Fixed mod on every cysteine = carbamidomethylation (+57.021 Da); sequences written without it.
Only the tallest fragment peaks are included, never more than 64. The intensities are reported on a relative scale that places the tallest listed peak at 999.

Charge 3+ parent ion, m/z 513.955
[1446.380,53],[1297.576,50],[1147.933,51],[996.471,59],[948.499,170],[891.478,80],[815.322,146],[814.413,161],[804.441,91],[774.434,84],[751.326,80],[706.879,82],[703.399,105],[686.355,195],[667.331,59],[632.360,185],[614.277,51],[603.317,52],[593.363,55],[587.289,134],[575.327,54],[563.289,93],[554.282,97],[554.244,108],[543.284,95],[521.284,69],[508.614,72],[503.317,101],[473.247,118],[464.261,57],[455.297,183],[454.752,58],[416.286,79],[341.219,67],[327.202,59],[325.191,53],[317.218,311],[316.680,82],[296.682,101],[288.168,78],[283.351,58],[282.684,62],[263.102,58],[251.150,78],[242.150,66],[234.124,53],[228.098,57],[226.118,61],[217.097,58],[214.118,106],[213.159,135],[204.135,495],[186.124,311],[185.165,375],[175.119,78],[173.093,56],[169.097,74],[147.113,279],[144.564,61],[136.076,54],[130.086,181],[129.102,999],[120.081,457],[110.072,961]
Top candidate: KNVLHGSTAESVLGK
Confidence: very high
Runners-up: none
Mods: none | Theoretical neutral mass: 1538.8417 Da | Share of listed intensity explained: 66% | Backbone bonds with an ion: 11 of 14 | Protein's organism: Dicentrarchus labrax | Measured neutral mass: 1538.843 Da
Peaks accounted for: 147.113 is y1 | 204.135 is y2 | 317.218 is y3 | 416.286 is y4 | 503.317 is y5 | 632.360 is y6 | 703.399 is y7 | 804.441 is y8 | 891.478 is y9 | 948.499 is y10 | 543.284 is y11++ | 455.297 is b4 | 296.682 is b5++ | 325.191 is b6++ | 454.752 is b9++ | 129.102 is y1-H2O | 130.086 is y1-NH3 | 186.124 is y2-H2O | 226.118 is b2-NH3 | 575.327 is b5-NH3 | 288.168 is b5-NH3++ | 603.317 is b12-H2O++ | 173.093 is TA internal | 185.165 is VL-CO internal | 213.159 is VL internal | 214.118 is NV internal | 251.150 is LH internal | 327.202 is NVL internal | 464.261 is NVLH internal | 110.072 is H immonium

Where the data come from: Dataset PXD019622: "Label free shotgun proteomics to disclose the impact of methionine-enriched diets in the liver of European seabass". The sample was obtained from Dicentrarchus labrax. Conditions of this sample: material: liver; time: 85 days of feeding. The digestion used trypsin. The mass spectrometer was Q Exactive.